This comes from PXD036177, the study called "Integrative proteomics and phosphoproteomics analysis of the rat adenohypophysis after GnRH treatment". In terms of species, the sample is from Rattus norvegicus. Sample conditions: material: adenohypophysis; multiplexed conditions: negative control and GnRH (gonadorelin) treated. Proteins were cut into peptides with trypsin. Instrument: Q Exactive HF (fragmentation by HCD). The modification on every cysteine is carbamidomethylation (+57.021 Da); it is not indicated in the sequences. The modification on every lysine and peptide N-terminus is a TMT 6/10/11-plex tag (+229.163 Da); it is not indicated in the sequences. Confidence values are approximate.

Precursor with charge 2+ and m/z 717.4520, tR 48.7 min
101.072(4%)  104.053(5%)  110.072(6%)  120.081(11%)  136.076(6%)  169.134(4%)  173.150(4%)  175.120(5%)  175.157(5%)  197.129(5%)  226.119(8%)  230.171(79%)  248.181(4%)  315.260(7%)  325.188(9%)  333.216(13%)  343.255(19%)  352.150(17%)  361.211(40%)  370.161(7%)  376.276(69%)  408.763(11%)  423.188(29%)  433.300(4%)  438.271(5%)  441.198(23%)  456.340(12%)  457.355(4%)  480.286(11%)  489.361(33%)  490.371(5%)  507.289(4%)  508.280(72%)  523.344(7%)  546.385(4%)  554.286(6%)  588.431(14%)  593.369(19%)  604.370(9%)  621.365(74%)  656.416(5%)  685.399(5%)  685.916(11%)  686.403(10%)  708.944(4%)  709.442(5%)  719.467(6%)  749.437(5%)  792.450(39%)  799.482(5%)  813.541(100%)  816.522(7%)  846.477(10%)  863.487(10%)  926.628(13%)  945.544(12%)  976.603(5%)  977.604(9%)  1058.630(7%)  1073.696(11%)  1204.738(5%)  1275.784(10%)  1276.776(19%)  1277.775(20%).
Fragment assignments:
376.276 y1
489.361 y2
588.431 y3
813.541 y5
926.628 y6
1073.696 y7
361.211 b1
508.280 b2
621.365 b3
846.477 b5
945.544 b6
1058.630 b7
333.216 a1
480.286 a2
593.369 a3
708.944 prec-NH3^2
226.119 internal-PQ
325.188 internal-PQV
438.271 internal-LPQV
101.072 imm(Q)
104.053 imm(M)
120.081 imm(F)
230.171 intact tag
709.442 prec-NH3^2 iso1
Plausible peptides:
1) MFLPQVIK - secure
Modifications: only the fixed ones | Explained intensity: 63% | Cleavages seen: 6 of 7 | Protein's organism: Rattus norvegicus | Order not shown by the fragments: P4-Q5